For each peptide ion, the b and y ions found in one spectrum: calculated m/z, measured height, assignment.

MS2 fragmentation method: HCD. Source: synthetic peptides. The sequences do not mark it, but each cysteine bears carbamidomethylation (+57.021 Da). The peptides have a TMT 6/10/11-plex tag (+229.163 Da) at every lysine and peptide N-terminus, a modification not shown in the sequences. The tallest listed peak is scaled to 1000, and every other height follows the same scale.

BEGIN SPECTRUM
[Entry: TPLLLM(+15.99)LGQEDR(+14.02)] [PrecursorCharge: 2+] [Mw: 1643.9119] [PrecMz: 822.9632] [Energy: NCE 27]
#m/z,Int.,annotation
189.135,350,y1
304.162,140,y2
331.218,1000,b1
433.204,20,y3
541.355,90,b3
618.284,80,y5
654.439,120,b4
657.858,300,y11^2
731.368,50,y6
767.523,130,b5
878.404,50,y7
914.558,60,b6
991.488,100,y8
1027.642,50,b7
1104.572,30,y9
1314.709,550,y11
1341.765,50,b10
1456.792,150,b11
END SPECTRUM

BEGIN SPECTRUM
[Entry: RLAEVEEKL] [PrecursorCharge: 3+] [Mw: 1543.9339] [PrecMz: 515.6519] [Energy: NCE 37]
#m/z,Int.,annotation
132.102,160,y1
193.639,150,b1^2
250.181,40,b2^2
285.700,100,b3^2
350.221,1000,b4^2
399.755,160,b5^2
464.277,500,b6^2
489.360,610,y2
499.355,40,b2
528.798,350,b7^2
570.393,40,b3
618.402,530,y3
699.435,210,b4
707.427,50,b8^2
747.445,430,y4
798.503,60,b5
846.513,160,y5
927.546,90,b6
975.556,30,y6
1046.593,20,y7
1056.589,90,b7
1159.677,20,y8
END SPECTRUM

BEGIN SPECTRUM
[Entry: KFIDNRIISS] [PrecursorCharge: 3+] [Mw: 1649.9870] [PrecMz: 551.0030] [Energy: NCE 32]
#m/z,Int.,annotation
294.218,125,b1^2
424.294,125,b3^2
481.807,1000,b4^2
689.394,500,y6
END SPECTRUM

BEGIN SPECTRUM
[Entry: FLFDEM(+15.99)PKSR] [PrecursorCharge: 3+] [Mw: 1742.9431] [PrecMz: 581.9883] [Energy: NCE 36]
#m/z,Int.,annotation
175.119,181,y1
262.151,43,y2
358.734,234,y4^2
377.239,245,b1
432.252,74,y5^2
490.323,277,b2
496.773,223,y6^2
627.821,21,y8^2
637.391,160,b3
684.363,64,y9^2
716.462,106,y4
741.907,11,b8^2
752.418,1000,b4
785.423,43,b9^2
881.461,415,b5
1028.496,11,b6
1367.719,74,y9
END SPECTRUM